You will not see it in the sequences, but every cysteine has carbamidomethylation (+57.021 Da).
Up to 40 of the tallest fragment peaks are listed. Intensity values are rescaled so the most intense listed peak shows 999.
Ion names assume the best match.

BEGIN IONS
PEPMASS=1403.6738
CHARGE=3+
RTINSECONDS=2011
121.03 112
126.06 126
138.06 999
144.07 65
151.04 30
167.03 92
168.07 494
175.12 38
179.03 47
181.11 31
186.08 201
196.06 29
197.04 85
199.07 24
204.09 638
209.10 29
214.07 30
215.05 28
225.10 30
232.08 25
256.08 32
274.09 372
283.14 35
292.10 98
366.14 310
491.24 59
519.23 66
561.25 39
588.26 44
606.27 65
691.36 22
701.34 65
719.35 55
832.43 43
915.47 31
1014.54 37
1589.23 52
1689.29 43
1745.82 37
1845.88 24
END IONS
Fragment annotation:
ion	m/z
b(4)	519.23
b(6)-18	701.34
b(5)	606.27
a(4)	491.24
b(6)	719.35
y(27)(2+)	1589.23
b(5)-18	588.26
y(29)(2+)	1689.29
b(7)	832.43
y(1)	175.12
y(30)(2+)	1745.82
b(9)-18	1014.54
a(2)	283.14
b(8)-18	915.47
y(32)(2+)	1845.88
a(6)	691.36
Proposed sequence: YFAHSILTVSEEEWNTGETYTCVVAHEALPNRVTER
Conf.: 60%
Competing matches: none found

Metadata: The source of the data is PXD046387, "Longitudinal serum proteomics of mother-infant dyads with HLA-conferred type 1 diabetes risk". The sample derives from Homo sapiens. enzyme=trypsin. Measured on Q Exactive HF (HCD).